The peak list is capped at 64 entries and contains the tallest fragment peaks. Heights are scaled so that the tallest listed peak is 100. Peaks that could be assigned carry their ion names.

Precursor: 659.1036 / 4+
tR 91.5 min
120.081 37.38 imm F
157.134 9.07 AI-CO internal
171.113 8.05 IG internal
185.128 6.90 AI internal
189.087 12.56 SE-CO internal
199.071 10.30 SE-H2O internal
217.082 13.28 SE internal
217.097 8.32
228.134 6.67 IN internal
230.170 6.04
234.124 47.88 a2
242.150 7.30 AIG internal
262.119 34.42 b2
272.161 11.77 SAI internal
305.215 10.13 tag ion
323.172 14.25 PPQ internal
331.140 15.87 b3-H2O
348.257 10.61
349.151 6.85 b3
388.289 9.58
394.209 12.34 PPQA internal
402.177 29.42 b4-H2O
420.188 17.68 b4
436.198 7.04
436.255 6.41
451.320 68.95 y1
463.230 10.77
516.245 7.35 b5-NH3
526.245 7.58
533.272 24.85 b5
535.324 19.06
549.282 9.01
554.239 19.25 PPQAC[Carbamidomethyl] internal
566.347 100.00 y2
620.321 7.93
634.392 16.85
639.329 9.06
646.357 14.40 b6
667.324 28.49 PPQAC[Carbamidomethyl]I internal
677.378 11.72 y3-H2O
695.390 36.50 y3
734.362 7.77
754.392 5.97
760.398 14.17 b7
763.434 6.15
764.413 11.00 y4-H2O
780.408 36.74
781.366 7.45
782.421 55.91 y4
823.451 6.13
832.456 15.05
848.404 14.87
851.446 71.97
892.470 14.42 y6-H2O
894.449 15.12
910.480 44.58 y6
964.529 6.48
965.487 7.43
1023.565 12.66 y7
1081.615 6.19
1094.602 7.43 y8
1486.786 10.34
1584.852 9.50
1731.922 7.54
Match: NFSAIINPPQAC[Carbamidomethyl]ILAIGASEDK[TMTpro]
Certainty: 99%
Elemental formula: C110[13C]7H190N28[15N]2O36S | Explained intensity: 68% | Backbone bonds with an ion: 13 of 21 | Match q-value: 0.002 | From protein: Dihydrolipoyllysine-residue acetyltransferase component of pyruvate dehydrogenase complex, mitochondrial (Dlat, P08461) | Neutral mass: 2632.385 Da | Order taken from the database: N1-F2, P8-L14, G17-A18

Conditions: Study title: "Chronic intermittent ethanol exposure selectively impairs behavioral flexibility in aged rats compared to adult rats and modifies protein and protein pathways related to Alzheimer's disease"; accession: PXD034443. Sample origin: Rattus norvegicus. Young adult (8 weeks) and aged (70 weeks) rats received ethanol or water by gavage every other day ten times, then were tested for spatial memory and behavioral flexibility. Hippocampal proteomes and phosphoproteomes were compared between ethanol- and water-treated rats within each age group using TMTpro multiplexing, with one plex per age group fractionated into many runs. Recorded for this sample: material: hippocampus; time: aged (70 weeks old at start); tmt mix: ethanol gavage and water gavage rats; fraction: 4. The digestion used trypsin. The spectra were recorded on Q Exactive HF.